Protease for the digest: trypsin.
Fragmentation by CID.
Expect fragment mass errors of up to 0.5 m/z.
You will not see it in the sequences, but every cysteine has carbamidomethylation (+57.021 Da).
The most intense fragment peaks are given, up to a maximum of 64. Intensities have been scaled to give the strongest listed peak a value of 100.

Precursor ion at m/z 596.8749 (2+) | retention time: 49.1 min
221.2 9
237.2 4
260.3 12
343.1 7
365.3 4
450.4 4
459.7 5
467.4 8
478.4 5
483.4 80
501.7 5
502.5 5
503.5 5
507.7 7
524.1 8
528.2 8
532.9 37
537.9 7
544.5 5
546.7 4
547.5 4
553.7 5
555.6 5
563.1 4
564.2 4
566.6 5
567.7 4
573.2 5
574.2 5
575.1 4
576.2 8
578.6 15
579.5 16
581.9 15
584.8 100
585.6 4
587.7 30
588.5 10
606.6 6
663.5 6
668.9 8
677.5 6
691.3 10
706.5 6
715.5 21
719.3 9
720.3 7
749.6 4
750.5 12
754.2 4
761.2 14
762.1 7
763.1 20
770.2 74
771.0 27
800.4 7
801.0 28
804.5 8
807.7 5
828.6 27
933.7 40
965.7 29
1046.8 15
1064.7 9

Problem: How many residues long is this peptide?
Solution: It contains 10 residues.

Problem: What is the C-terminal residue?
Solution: Lysine [K].

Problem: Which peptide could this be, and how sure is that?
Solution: KVHINVIEIK, 99%

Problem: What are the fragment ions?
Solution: 260.3 is y(2), 365.3 is b(3), 450.4 is a(4), 478.4 is b(4), 483.4 is y(8)²⁺, 502.5 is y(4), 524.1 is b(9)²⁺ or y(9)-H2O²⁺, 532.9 is y(9)²⁺, 587.7 is prec-H2O²⁺, 663.5 is a(6), 715.5 is y(6), 804.5 is b(7), 828.6 is y(7), 933.7 is b(8), 965.7 is y(8), 1046.8 is b(9), 1064.7 is y(9)

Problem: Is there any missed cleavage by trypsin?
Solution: 1 (after K1).